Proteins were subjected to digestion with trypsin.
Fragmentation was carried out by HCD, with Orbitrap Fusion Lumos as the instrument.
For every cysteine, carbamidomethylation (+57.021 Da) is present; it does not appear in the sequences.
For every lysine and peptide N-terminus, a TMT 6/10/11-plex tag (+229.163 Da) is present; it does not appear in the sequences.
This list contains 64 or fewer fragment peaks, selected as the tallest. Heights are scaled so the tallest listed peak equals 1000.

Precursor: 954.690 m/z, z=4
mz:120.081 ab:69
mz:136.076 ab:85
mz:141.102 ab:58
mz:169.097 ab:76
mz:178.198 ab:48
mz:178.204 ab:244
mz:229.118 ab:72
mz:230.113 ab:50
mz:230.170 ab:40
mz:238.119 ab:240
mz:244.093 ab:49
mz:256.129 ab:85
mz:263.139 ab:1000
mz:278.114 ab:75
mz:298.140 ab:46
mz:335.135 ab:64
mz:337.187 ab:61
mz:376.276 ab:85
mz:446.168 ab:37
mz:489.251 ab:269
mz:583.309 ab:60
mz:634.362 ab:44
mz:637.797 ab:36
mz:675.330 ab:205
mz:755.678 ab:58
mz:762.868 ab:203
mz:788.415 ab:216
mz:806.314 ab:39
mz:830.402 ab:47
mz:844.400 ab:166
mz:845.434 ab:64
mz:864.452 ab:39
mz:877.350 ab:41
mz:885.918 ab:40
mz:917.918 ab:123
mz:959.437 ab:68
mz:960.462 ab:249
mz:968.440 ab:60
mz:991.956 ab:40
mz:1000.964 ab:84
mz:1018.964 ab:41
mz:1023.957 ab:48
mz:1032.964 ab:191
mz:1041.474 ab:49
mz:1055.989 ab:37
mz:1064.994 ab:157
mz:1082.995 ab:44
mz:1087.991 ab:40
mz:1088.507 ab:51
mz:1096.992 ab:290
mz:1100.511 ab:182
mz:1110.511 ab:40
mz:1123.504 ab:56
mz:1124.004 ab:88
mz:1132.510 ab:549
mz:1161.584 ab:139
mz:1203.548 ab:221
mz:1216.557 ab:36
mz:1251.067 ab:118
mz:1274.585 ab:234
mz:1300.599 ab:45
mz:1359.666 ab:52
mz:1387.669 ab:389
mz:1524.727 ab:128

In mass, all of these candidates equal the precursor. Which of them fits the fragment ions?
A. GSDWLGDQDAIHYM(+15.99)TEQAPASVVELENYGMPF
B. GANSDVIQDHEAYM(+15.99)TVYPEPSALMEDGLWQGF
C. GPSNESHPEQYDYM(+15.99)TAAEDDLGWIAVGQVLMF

The answer is A. For the b and y ions, the match counts are 18 for A, 0 for B and 1 for C.

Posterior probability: 0.99
Assigned peaks: 120.081 immonium F, 136.076 immonium Y, 141.102 internal AP-CO, 169.097 internal AP, 229.118 internal VE, 230.170 intact tag, 238.119 internal PAS-H2O, 244.093 internal DQ, 256.129 internal PAS, 263.139 y2+, 278.114 internal NY, 335.135 internal NYG, 489.251 b3+, 583.309 internal PASVVE, 675.330 b4+, 762.868 b12++, 788.415 b5+, 844.400 b13++, 845.434 b6+, 917.918 b14++, 959.437 b15-H2O++, 960.462 b7+, 968.440 b15++, 1023.957 b16-H2O++, 1032.964 b16++, 1087.991 b17-H2O++, 1096.992 b17++, 1123.504 b18-H2O++, 1124.004 b18-NH3++, 1132.510 b18++, 1203.548 b9+, 1216.557 b20++, 1251.067 b21-H2O++, 1274.585 b10+, 1300.599 b22-H2O++, 1359.666 a11+, 1387.669 b11+, 1524.727 b12+